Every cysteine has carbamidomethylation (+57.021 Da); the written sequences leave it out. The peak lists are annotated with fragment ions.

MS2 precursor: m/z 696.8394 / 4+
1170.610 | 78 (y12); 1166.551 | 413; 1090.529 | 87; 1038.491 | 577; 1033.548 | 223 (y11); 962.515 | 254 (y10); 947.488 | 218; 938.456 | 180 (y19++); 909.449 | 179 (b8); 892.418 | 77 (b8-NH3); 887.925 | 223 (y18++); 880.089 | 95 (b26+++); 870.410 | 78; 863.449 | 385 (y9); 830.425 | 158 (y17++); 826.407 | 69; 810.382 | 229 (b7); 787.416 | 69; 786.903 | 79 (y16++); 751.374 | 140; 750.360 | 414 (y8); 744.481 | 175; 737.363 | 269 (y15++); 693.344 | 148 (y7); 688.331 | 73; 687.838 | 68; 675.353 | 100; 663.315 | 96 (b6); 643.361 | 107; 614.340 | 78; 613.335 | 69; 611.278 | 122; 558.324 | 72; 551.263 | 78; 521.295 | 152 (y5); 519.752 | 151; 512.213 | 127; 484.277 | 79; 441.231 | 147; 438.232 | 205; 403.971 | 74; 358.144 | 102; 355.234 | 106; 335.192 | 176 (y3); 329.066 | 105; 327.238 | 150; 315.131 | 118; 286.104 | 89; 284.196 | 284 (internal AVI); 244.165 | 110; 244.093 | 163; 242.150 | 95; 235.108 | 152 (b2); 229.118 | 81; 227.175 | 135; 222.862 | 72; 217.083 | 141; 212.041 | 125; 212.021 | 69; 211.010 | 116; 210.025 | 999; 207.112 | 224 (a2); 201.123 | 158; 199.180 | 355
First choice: FSDQKGFVTDSVSSEHAVIGGDSVSTK (confidence 99%)
Formula: C119H186N32O45; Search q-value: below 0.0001

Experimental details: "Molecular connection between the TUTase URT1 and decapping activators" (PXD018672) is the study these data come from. Organism of origin: Arabidopsis thaliana. The peptides come from proteins digested with trypsin.